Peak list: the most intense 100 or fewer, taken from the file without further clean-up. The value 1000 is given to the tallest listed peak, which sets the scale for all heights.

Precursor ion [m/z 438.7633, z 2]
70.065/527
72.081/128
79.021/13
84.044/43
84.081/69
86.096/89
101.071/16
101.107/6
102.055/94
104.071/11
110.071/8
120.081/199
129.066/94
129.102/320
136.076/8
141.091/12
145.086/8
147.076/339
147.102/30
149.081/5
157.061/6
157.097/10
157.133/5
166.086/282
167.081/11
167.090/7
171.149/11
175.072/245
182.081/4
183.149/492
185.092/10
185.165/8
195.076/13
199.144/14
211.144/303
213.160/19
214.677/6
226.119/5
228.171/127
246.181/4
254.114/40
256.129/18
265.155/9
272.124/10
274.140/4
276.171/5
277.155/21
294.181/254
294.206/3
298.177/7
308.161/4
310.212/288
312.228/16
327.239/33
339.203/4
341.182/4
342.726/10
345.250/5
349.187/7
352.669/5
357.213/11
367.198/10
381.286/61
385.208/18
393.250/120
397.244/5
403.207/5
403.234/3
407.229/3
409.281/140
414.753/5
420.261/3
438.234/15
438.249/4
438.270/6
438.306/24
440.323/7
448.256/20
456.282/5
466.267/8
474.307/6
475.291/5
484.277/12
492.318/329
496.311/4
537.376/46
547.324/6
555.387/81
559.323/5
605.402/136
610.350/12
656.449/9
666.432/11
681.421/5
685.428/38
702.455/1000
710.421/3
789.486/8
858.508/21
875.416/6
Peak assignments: imm(P) 70.065; imm(V) 72.081; imm(K-NH3) 84.081; imm(L/I) 86.096; imm(K) 101.107; imm(F) 120.081; a2+ 147.076; b2-H2O+ 157.061; internal SP-CO 157.097; y1+ 166.086; internal SP-H2O 167.081; y1+ isotope 167.090; internal VV-CO 171.149; b2+ 175.072; internal PI-CO 183.149; internal SP 185.092; internal IV-CO 185.165; internal VV 199.144; internal PI 211.144; internal IV 213.160; internal VK 228.171; b3-H2O+ 254.114; b3+ 272.124; y2-H2O+ 276.171; y2-NH3+ 277.155; y2+ 294.181; internal SPI 298.177; internal PIV 310.212; internal IVV 312.228; internal VVK 327.239; a4+ 357.213; b4-H2O+ 367.198; b4+ 385.208; y3+ 393.250; internal SPIV 397.244; internal PIVV 409.281; internal IVVK 440.323; a5+ 456.282; b5-H2O+ 466.267; y4-H2O+ 474.307; y4-NH3+ 475.291; b5+ 484.277; y4+ 492.318; internal PIVVK 537.376; y5+ 605.402; y6-NH3+ 685.428; y6+ 702.455; y7+ 789.486
Call: SSPIVVKF
Certainty: 0.99
Chemical formula: C42H69N9O11 | Mass error: +0.4 ppm | Neutral mass: 875.512 Da | Order not shown by the fragments: none

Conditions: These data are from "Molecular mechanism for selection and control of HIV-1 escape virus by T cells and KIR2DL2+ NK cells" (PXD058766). The study's record names Homo sapiens and Human immunodeficiency virus 1. The sample: strain: CD4.221-C*12:02; material: B lymphoblastoid cells; treatment: HIV-1 NL4-3 PolV472A infection; genotype: virus Pol V472A mutant; time: 3 days post infection; extract: HLA class I peptides (W6/32 immunoprecipitation); fraction: even fraction pool. A protease was not used on the sample before the peptides were measured. Acquisition instrument: Q Exactive HF.